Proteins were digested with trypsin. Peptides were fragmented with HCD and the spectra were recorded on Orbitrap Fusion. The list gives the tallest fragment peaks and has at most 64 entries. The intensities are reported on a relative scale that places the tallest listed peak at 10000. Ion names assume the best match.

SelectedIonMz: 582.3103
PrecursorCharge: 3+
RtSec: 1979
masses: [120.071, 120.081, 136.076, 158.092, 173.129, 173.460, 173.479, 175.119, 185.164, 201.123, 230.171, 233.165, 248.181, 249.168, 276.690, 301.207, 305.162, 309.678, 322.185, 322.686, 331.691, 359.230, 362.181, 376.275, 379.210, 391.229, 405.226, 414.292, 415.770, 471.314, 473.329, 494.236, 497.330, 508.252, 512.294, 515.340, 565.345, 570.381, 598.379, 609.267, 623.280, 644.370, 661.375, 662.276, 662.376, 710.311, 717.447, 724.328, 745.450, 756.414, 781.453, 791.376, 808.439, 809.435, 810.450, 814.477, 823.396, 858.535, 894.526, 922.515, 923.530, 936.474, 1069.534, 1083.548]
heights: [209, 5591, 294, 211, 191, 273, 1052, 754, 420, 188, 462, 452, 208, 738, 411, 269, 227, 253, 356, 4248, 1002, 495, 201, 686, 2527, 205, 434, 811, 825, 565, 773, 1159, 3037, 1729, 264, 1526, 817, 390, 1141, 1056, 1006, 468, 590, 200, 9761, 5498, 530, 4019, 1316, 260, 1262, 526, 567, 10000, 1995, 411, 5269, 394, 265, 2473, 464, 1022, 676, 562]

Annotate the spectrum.
175.119 y1 +R, 322.185 y2 +F, 379.210 y3 +G, 508.252 y4 +E, 623.280 y5 +D, 724.328 y6 +T, 823.396 y7 +V, 936.474 y8 +L, 1083.548 y9 +F, 301.207 b1 +(tmt)-A, 414.292 b2 +L, 515.340 b3 +T, 662.376 b4 +M(ox), 158.092 y1-NH3, 305.162 y2-NH3, 362.181 y3-NH3, 497.330 b3-H2O, 598.379 b4-CH4SO, 644.370 b4-H2O, 745.450 b5-CH4SO, 858.535 b6-CH4SO, 173.129 internal VT-CO, 201.123 internal VT, 120.081 imm. F, 230.171 cleaved tag

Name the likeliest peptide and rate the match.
{"(tmt)-ALTM(ox)FLVTDEGFR": 0.99}

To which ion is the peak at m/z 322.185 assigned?
m/z 322.185 is assigned as y2, that is, the last 2 residues (FR), charge 1+.

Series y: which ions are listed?
y1, y2, y3, y4, y5, y6, y7, y8 and y9.

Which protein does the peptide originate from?
FAS1 domain-containing protein (CHLRE_09g393450v5, A0A2K3DDB9), residues 61 to 73.